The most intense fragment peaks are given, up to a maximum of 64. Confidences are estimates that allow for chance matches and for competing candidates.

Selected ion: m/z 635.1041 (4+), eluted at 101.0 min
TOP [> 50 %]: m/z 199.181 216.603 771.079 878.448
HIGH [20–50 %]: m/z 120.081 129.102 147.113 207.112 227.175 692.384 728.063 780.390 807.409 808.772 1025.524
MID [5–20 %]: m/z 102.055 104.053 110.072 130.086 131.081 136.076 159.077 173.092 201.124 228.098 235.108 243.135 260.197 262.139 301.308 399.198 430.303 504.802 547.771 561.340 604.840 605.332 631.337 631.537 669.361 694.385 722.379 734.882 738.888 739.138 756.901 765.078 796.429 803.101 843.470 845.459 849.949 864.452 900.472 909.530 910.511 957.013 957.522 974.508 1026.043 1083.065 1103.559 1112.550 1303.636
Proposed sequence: LLETVRFPLMEAEVLQRLHDK - confident
Calculated monoisotopic mass: 2536.3836 Da
Precursor mass error: +1.5 ppm
Explained intensity: 46%
Bonds covered: 12 of 20
Protein match: Kelch-like protein 22 (Klhl22, Q99JN2)
Location: 240-260
Species: Mus musculus
Precursor neutral mass: 2536.387 Da
Order not fixed by the main ion series: V5-L9, A12-E13, L15-L18
Ion assignments: y1 147.11, y2 262.14, y3 399.20, y7 909.53, y8^2 504.80, y10^2 604.84, y11^2 669.36, y12^2 734.88, y17^3 694.39, y18^3 728.06, y19^3 771.08, y20^3 808.77, b2 227.18, y1-H2O 129.10, y1-NH3 130.09, a2 199.18, int. TV 201.12, int. LE 243.14, immonium E 102.06, immonium M 104.05, immonium H 110.07, immonium F 120.08
Probably mixed in: ASSFADMMGILK/2 at m/z 635.81, with b2 159.08, y2 260.20, y4 430.30, y5 561.34, y6 692.38, y7 807.41, y8 878.45, y10 1112.55

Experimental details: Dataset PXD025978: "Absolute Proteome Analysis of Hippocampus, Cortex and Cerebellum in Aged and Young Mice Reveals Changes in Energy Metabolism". Sample source (organism): Mus musculus. For digestion, trypsin was used. Fragment spectra were generated by HCD and measured on Q Exactive HF.